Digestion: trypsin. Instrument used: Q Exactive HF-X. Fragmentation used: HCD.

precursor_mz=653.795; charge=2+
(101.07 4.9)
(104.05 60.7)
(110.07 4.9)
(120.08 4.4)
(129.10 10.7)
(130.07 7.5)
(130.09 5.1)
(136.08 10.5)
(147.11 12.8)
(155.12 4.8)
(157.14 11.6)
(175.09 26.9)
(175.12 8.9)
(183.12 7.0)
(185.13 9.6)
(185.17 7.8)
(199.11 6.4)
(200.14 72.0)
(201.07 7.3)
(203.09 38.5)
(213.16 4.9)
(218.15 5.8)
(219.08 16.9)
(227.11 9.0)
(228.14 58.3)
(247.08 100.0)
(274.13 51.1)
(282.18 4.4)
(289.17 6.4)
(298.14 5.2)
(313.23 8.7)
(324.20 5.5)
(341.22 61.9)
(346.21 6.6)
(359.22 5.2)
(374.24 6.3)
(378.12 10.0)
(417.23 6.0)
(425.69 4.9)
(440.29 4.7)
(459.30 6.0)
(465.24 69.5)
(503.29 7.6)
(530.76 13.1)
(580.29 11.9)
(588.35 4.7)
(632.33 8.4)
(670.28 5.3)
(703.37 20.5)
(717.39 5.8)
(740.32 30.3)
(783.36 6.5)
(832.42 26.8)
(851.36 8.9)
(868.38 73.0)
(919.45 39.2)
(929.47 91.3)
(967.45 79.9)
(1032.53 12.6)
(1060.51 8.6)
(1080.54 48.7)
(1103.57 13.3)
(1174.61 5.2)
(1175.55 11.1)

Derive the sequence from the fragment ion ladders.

The uncharged mass of the precursor at m/z 653.795 (2+) is 1305.575 Da.

For the y series, read from the C-terminus and start from water plus a proton (19.018):
y1 147.11: +128.09 = K
y3 374.24: +227.13 = possibly A + R, or L/I + N, or Q + V (order not shown)
y4 503.29: +129.05 = E
y5 632.33: +129.04 = E
y6 703.37: +71.04 = A
y7 832.42: +129.05 = E
y8 929.47: +97.05 = P
y9 1060.51: +131.04 = M
y10 1175.55: +115.04 = D
Delta mass, final y ion to intact peptide (MH+): 131.03 = M

From a start of one proton (1.007), the b ions read from the N-terminal end:
b2 247.08: +246.07 = possibly D + M (order not shown)
b3 378.12: +131.04 = M

From these steps alone: MDMPEAEE[227.13 Da]K.

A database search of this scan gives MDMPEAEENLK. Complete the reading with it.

NL accounts for the 227.13 gap (calc. 227.127).
Total: 1305.558 Da calculated, 1305.575 Da from the precursor.

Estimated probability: 99%
Marked peaks:
immonium M 104.05
y1-18 129.10
y1-17 130.09
y1 147.11
a2 219.08
b2 247.08
internal-PEA 298.14
y3 374.24
b3 378.12
y8^2 465.24
y4 503.29
y9^2 530.76
y5 632.33
internal-PEAEEN 670.28
y6 703.37
y7 832.42
y8 929.47
y9 1060.51
y10 1175.55
Probably mixed in: MAALSDEELQAK (2+, m/z 653.33): b2 203.09, y2 218.15, b3 274.13, y3 346.21, y4 459.30, y5 588.35, y6 717.39, y8 919.45, y9 1032.53, y10 1103.57, y11 1174.61